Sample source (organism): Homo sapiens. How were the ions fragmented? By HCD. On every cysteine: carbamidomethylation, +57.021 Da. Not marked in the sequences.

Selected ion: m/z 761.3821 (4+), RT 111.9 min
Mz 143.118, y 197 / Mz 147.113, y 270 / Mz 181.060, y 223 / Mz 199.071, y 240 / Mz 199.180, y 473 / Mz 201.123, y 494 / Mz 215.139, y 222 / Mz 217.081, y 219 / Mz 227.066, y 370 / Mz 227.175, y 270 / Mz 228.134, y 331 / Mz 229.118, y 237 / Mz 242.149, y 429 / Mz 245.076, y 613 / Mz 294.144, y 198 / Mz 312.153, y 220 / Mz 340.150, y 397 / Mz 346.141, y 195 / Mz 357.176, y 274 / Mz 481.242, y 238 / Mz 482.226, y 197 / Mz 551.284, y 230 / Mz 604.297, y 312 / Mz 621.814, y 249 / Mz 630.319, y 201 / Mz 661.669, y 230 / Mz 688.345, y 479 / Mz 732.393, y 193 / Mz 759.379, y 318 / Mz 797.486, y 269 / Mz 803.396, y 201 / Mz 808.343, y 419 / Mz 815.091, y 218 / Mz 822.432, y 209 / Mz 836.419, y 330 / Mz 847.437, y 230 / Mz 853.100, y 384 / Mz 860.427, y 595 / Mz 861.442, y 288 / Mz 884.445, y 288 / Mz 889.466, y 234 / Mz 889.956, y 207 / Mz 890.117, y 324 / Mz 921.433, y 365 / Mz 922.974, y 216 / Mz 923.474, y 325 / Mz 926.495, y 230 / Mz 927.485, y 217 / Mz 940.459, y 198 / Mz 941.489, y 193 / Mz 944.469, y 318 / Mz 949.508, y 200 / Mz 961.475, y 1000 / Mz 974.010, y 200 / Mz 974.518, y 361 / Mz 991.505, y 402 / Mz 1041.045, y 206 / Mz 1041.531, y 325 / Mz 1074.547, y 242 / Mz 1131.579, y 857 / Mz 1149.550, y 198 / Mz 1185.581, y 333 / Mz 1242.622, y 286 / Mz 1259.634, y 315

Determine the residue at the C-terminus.
K = lysine.

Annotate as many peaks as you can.
147.113 y1 +K, 551.284 y4 +EQF, 688.345 y5 +H, 759.379 y6 +A, 860.427 y7 +T, 961.475 y8 +T, 481.242 y8^2, 1074.547 y9 +L, 1131.579 y10 +G, 1259.634 y11 +Q, 630.319 y11^2, 922.974 y16^2, 991.505 y17^2 +H, 1041.045 y18^2 +V, 853.100 y22^3, 245.076 b2 +ED, 1041.531 b18^2, 1242.622 y11-NH3, 621.814 y11-NH3^2, 227.066 b2-H2O, 340.150 b3-H2O, 217.081 a2, 201.123 internal-DL-CO, 215.139 internal-TI, 229.118 internal-DL, 242.149 internal-LQ, 357.176 internal-DLQ, 923.474 y16^2 13C

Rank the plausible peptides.
EDLQDTFIVHTIEEIQGLTTAHEQFK 99%

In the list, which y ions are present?
y1, y4, y5, y6, y7, y8, y9, y10, y11, y16, y17, y18 and y22.

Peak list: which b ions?
b2 and b18.

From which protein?
Alpha-actinin-1 (ACTN1, P12814), residues 530 to 555.